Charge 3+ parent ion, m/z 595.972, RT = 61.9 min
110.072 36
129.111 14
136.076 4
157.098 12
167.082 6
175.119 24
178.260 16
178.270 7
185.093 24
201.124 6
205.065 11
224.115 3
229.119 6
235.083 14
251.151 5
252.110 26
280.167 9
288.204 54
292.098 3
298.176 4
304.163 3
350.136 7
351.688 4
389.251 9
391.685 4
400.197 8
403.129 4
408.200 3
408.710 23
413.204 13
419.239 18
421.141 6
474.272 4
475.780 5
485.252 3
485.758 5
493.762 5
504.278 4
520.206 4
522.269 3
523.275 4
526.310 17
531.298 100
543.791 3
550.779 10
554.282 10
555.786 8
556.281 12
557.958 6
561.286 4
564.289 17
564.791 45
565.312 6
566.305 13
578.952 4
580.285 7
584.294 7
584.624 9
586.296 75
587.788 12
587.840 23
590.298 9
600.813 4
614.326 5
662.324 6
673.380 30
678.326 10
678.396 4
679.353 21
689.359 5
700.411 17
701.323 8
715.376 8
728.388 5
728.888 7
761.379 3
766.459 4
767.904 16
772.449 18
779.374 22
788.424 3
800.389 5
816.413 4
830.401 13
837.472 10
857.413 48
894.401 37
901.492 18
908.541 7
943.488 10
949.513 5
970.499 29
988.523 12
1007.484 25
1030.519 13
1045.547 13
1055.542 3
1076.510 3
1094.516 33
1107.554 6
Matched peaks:
175.119	y1 +R
304.163	y2 +E
586.296	y5 +PAN
701.323	y6 +D
800.389	y7 +V
857.413	y8 +G
970.499	y9 +L
1107.554	y10 +H
554.282	y10++
767.904	y15++
557.958	y16+++ +H
252.110	b2 +NH
408.200	b4 +GV
580.285	b6 +TA
679.353	b7 +V
816.413	b8 +H
408.710	b8++
493.762	b10++ +LG
600.813	b12++ +VD
400.197	y3-H2O
235.083	b2-NH3
662.324	b7-NH3
485.252	b10-NH3++
224.115	a2
788.424	a8
590.298	precursor-NH3+++
110.072	imm(H)
First choice: NHGVTAVHLGVDPANER
Reliability: 99%
Monoisotopic mass: 1784.8918 Da; Intensity explained: 31%; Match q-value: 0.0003; Precursor neutral mass: 1784.894 Da
Probable co-eluting peptide: M[Oxidation]GSEVFHTLR/2 at m/z 596.79, with b2 205.065, y2 288.204, b3 292.098, y3 389.251, b4 421.141, b5 520.206, y4 526.310, y5 673.380, y6 772.449, y7 901.492, y8 988.523, y9 1045.547

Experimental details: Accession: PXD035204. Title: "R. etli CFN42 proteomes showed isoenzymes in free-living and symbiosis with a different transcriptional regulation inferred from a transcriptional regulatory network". Organism(s): Rhizobium etli CFN 42. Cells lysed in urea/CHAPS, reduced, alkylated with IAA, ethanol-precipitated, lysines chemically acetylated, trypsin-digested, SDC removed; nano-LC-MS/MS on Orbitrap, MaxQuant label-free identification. The sample: strain: CFN42; material: free-living cells; setting: free-living culture; time: 6 h growth; medium: minimal medium with ammonium chloride and succinate. The protease used was trypsin. Fragment spectra were generated by HCD and measured on LTQ.